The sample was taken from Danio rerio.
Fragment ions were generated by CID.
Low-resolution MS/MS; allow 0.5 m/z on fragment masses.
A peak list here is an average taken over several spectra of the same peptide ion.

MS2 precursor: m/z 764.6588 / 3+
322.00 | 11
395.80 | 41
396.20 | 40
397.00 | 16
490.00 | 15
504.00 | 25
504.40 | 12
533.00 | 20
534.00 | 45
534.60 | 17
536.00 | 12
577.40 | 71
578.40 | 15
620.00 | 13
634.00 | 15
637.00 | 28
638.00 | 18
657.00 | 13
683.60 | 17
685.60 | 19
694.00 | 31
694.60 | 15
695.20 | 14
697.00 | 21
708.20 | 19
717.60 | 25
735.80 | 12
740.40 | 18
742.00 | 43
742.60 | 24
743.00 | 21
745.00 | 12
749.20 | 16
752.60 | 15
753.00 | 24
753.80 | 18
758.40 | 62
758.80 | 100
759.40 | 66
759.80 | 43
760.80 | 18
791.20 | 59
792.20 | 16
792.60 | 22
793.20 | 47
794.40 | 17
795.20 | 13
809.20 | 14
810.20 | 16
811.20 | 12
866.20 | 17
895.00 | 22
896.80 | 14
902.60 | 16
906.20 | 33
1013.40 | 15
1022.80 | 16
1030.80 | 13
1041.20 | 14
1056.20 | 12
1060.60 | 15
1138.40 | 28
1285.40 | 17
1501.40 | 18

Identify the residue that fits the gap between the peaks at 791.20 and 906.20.
Observed 115.00, residue mass 115.03, matched to aspartate (D).

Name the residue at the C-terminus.
R, arginine.

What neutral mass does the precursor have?
The expression (m/z − 1.00728) × 3 evaluates to 2290.955 Da.

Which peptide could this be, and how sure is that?
SC(cam)ELFATTDIFTDPC(cam)PDM(ox)R [high, 99%]

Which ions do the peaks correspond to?
322.00 is y_2+, 534.00 is y_4+, 791.20 is y_6+, 396.20 is y_6++, 906.20 is y_7+, 577.40 is y_9++, 742.00 is y_12++, 793.20 is y_13++, 1022.80 is y_17++, 490.00 is b_4+, 637.00 is b_5+, 708.20 is b_6+, 809.20 is b_7+, 1138.40 is b_10+, 1285.40 is b_11+, 1501.40 is b_13+, 504.00 is y_8++ or b_9-H2O++, 634.00 is y_10++ or b_11-H2O++, 694.00 is y_5+ or b_12++, 758.80 is parent-H2O+++, 792.20 is y_6+ M+1

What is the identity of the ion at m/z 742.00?
m/z 742.00: y_12++, the last 12 residues (TDIFTDPCPDMR), charge 2+.

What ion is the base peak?
m/z 758.80 = parent-H2O+++; the whole peptide after loss of water.

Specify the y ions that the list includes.
y2, y4, y6, y7, y9, y12, y13 and y17.